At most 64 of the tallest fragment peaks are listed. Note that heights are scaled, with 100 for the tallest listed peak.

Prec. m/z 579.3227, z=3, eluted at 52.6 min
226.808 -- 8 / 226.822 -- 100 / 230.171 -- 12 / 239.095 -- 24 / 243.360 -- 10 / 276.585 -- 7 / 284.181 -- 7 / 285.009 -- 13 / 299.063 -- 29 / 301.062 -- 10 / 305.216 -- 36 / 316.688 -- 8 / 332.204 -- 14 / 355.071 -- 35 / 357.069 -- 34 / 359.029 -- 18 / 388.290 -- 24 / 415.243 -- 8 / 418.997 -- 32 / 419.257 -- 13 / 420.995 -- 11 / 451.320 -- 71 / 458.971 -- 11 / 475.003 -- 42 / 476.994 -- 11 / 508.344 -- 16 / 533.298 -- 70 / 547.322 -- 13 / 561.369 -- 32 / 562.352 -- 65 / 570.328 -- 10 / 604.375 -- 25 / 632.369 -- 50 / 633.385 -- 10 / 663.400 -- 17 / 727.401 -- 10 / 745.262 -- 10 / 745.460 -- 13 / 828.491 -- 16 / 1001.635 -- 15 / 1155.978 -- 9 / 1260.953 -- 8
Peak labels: 451.320: y1, 533.298: b2, 562.352: y2-H2O, 632.369: b3, 305.216: cleaved tag, 604.375: a3, 663.400: y3-CH4SO, 828.491: b5-H2O, 419.257: b1, 745.460: b4, 727.401: y3
Possible sequences:
1) [+304.2071]-NNVITYM[+15.9949]EK[+304.2071] (very high)
PTMs: a TMTpro tag on the N-terminus, oxidation on M7 and a TMTpro tag on K9; Chemical formula: C64[13C]14H128N14[15N]4O23S; Intensity explained: 40%; From protein: AMP-ligase (Bd3151, Q6MIK4); Residues: 249-257; Species: Bdellovibrio bacteriovorus; Measured neutral mass: 1734.946 Da; Order taken from the database: T5-Y6, M7-E8

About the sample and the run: The sample was obtained from Bdellovibrio bacteriovorus HD100. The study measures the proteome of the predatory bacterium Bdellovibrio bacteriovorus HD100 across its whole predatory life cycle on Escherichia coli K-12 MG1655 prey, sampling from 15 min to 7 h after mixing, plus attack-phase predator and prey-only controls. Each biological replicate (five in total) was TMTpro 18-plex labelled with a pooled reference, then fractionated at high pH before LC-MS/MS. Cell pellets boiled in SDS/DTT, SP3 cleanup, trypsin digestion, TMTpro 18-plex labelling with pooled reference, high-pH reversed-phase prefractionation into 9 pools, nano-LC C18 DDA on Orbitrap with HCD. Conditions of this sample: strain: HD100 and K-12 MG1655; material: cell pellet; genotype: wild type; medium: Ca/HEPES buffer. The protein sample was treated with trypsin for digestion. What were the spectra measured on? Orbitrap Fusion Lumos.